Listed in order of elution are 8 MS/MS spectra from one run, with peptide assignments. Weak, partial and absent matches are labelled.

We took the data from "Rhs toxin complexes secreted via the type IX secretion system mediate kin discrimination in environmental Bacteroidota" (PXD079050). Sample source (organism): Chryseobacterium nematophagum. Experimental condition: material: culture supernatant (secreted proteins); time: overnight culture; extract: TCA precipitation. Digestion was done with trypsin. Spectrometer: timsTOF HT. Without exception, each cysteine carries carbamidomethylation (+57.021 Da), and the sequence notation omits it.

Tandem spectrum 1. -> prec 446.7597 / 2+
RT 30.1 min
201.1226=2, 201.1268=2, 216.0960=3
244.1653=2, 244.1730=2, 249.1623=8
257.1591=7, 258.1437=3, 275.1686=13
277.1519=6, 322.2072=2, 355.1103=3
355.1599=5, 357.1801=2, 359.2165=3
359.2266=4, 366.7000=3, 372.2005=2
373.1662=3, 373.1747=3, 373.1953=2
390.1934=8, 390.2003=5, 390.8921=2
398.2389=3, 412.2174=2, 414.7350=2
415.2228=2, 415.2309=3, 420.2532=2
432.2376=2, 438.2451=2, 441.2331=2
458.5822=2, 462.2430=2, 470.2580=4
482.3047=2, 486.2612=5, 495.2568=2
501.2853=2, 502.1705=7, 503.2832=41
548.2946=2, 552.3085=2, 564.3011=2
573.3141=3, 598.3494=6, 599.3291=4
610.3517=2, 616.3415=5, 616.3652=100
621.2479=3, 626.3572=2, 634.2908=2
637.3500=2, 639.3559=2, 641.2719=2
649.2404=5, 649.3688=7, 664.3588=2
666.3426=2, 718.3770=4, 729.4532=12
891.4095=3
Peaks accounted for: y2 (275.1686) | y3 (390.2003) | y4 (503.2832) | y5 (616.3652) | y6 (729.4532) | b2 (277.1519) | y2-H2O (257.1591) | y2-NH3 (258.1437) | y3-NH3 (373.1747) | y4-NH3 (486.2612) | y5-H2O (598.3494) | y5-NH3 (599.3291) | a2 (249.1623) | prec-NH3(2+) (438.2451) | int. IIDQ (470.2580)
Candidate: YIIIDQK - 95%
Mass error: -1.9 ppm

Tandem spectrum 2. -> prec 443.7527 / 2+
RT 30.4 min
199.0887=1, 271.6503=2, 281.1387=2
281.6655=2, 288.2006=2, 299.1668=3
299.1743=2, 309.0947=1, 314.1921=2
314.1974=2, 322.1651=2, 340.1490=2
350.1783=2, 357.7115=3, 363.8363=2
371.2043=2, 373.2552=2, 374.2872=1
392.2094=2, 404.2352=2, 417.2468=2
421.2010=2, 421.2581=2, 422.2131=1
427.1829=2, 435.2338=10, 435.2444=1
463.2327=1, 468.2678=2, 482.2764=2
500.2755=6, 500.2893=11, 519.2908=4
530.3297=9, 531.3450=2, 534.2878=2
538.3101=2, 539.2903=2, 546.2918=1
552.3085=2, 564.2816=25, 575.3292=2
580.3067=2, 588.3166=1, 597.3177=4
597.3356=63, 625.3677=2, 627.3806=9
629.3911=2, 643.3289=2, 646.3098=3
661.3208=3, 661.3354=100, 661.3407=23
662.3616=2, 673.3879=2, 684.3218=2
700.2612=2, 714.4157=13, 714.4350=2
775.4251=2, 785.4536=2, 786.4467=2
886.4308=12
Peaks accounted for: nothing assigned
Candidate: unassigned

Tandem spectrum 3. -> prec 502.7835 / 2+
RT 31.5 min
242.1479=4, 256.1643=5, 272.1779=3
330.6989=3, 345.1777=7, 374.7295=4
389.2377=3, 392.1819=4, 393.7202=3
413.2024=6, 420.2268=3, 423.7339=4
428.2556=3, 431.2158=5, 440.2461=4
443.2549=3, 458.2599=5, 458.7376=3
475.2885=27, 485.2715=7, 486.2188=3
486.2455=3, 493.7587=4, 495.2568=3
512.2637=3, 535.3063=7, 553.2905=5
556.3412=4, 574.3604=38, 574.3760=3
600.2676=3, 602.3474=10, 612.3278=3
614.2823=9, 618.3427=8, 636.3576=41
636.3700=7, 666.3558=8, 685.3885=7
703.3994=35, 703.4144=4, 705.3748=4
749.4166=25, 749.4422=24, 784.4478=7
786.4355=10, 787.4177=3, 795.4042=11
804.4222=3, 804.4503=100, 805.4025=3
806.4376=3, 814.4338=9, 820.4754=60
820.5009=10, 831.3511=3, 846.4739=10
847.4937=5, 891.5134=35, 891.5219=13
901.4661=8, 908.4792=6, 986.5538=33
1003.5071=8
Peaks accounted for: y4 (475.2885) | y5 (574.3604) | y6 (703.3994) | y7 (804.4503) | b4 (431.2158) | y3-NH3 (345.1777) | y4-NH3 (458.2599) | y5-H2O (556.3412) | y6-H2O (685.3885) | y7-H2O (786.4355) | y7-NH3 (787.4177) | y7-H2O(2+) (393.7202) | b4-H2O (413.2024) | int. VLQS (428.2556) | int. LTEV (443.2549)
Candidate: SLTEVLQSK - 85%
Mass error: -2.5 ppm

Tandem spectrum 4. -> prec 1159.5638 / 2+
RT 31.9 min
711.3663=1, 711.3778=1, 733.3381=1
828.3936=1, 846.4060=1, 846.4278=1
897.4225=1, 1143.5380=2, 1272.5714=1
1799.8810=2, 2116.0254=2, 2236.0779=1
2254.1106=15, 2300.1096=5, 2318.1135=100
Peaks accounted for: nothing assigned
Candidate: no peptide assigned

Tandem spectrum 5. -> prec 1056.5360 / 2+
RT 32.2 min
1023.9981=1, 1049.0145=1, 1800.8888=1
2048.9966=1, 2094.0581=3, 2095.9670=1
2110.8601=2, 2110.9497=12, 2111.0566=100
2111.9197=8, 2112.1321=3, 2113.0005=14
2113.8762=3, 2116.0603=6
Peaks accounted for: nothing assigned
Candidate: not identified

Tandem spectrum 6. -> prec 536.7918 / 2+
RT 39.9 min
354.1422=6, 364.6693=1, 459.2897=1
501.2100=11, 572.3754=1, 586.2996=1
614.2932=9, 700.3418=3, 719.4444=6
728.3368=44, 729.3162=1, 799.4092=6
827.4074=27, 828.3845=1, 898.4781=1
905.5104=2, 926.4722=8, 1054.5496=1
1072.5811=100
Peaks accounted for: nothing assigned
Candidate: no peptide assigned

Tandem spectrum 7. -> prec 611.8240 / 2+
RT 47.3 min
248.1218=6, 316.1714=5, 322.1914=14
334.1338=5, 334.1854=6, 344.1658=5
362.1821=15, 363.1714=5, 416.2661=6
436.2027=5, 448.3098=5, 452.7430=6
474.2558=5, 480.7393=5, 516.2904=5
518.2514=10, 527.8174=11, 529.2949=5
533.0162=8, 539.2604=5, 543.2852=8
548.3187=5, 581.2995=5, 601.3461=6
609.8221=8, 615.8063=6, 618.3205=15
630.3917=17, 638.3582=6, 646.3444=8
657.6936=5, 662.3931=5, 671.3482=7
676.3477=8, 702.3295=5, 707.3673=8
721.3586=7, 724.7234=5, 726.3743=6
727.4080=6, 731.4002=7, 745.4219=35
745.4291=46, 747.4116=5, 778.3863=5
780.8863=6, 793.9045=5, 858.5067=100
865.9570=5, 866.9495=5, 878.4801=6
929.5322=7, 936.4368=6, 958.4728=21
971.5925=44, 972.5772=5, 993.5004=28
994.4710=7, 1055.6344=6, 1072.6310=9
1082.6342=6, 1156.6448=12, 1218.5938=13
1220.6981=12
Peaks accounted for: nothing assigned
Candidate: not identified
A peptide near this m/z would explain some peaks: M(ox)TILDTIIQR, 2+, precursor 610.34. Ions: y5 (630.3917) | y6 (745.4219) | y7 (858.5067) | y8 (971.5925) | y9 (1072.6310)

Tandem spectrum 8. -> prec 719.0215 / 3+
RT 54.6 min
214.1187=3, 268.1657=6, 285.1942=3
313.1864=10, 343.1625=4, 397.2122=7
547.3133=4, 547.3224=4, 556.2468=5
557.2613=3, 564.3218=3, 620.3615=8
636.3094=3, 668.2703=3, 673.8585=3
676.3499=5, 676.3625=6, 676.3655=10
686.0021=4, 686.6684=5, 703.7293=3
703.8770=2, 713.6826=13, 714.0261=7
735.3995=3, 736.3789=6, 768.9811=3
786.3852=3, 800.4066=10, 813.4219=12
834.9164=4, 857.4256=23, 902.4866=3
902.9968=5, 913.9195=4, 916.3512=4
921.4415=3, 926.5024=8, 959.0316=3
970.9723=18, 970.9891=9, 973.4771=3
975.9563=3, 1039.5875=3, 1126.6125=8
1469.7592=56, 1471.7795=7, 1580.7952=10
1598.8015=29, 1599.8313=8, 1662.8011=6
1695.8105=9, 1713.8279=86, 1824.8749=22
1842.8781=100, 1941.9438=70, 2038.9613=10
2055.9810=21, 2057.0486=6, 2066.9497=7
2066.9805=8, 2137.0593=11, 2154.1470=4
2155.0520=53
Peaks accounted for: nothing assigned
Candidate: not identified